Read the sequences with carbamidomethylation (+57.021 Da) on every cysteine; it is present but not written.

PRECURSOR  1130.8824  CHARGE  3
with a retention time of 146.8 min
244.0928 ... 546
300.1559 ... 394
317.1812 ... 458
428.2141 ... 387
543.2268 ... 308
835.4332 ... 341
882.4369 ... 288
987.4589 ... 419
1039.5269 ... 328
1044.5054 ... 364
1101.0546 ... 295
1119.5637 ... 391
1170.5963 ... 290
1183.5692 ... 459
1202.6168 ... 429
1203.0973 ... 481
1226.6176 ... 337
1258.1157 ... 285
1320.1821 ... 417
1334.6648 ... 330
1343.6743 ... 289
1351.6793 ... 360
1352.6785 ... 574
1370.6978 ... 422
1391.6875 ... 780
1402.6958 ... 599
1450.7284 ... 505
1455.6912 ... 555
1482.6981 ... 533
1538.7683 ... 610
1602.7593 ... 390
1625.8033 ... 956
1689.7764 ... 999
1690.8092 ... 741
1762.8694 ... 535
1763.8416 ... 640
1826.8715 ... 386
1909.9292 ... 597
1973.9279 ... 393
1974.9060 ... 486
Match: LADQCTGLQGFLIFHSFGGGTGSGFASLLM[+15.9949]ER
Match confidence: 90%
Other possibilities: n/a
Theoretical neutral mass: 3389.6173 Da
Error: +2.4 ppm
Explained intensity: 47%
Cleavages seen: 12 of 31
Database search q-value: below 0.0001
Source protein: Tubulin alpha chain (MEDL_33767, A0A8S3SHR2)
Protein positions: 125-156
Species: Mytilus edulis
Peak labels:
b3	300.1559
b4	428.2141
y7	835.4332
b9	987.4589
y9	1039.5269
y11	1183.5692
y24-17(2+)	1258.1157
y14-64	1334.6648
y26(2+)	1351.6793
y15-64	1391.6875
y15	1455.6912
y16-64	1538.7683
y16	1602.7593
y17-64	1625.8033
y17	1689.7764
y18	1826.8715
y19-64	1909.9292
y19	1973.9279

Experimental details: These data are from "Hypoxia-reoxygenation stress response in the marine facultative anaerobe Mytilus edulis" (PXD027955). Organism of origin: Mytilus edulis. The sample: material: digestive gland mitochondria; extract: phosphoprotein enrichment; treatment: hypoxia-reoxygenation (10 min anoxia, 15 min reoxygenation). The sample was digested using trypsin. Instrument of acquisition: Q Exactive.